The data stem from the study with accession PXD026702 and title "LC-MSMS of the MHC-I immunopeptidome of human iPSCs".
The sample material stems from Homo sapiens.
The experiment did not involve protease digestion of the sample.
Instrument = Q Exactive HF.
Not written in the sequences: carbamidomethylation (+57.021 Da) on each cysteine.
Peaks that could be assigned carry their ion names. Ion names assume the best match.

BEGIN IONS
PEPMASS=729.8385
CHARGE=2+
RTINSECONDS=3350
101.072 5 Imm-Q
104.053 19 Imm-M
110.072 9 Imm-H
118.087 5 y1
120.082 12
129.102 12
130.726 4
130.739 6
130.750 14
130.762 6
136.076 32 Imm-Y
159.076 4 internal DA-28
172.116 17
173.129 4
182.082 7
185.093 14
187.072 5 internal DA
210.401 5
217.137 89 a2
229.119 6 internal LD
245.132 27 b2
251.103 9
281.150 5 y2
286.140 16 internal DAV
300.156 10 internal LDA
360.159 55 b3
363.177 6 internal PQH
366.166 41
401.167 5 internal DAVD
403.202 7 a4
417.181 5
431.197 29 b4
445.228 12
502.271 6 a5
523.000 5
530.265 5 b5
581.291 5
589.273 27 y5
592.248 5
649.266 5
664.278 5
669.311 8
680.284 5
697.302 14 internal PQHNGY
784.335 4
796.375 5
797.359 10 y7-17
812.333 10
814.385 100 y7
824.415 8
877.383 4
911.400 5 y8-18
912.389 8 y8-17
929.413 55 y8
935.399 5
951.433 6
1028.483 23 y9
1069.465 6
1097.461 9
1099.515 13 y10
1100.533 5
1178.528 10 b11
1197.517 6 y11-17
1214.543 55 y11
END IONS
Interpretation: MLDAVDPQHNGYV
P(correct): 99%
Mods: none
Theoretical neutral mass: 1457.6609 Da
Precursor error: +1.1 ppm
Matched intensity: 71%
Cleavages seen: 8 of 12
Source protein: Serine/threonine-protein kinase SIK2 (SIK2, Q9H0K1)
Taxon: Homo sapiens
Observed mass: 1457.662 Da